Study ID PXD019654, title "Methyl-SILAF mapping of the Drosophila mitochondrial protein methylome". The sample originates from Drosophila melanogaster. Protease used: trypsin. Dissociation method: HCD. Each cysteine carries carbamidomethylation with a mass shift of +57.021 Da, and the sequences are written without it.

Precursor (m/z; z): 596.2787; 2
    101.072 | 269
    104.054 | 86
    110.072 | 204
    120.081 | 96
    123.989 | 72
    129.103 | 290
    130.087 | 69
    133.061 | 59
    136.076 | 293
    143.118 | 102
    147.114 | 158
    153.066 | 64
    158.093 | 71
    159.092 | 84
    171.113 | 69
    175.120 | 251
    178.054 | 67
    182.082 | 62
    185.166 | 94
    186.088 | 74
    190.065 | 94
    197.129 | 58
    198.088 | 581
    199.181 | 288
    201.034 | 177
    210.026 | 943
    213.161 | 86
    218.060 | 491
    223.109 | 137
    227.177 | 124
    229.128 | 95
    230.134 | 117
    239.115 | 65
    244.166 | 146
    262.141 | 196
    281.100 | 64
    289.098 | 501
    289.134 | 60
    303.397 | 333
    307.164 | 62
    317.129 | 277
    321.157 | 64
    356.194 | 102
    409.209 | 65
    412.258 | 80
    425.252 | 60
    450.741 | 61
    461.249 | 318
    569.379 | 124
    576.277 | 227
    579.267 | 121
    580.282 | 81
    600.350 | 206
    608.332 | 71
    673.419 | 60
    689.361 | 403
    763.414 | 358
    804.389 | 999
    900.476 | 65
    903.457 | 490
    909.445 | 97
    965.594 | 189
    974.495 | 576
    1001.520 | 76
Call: GCAVDLDNATR
Conf.: 0.99
Mods: only the fixed ones
Explained intensity: 36%
Cleavages seen: 7 of 10
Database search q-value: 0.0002
Precursor neutral mass: 1190.543 Da
Order taken from the database: G1-C2, N8-T10
Labelled peaks:
- 804.389: y7+
- 974.495: y9+
- 289.098: b3+
- 218.060: b2+
- 903.457: y8+
- 689.361: y6+
- 461.249: y4+
- 175.120: y1+
- 576.277: y5+
- 190.065: a2+
- 158.093: y1-NH3+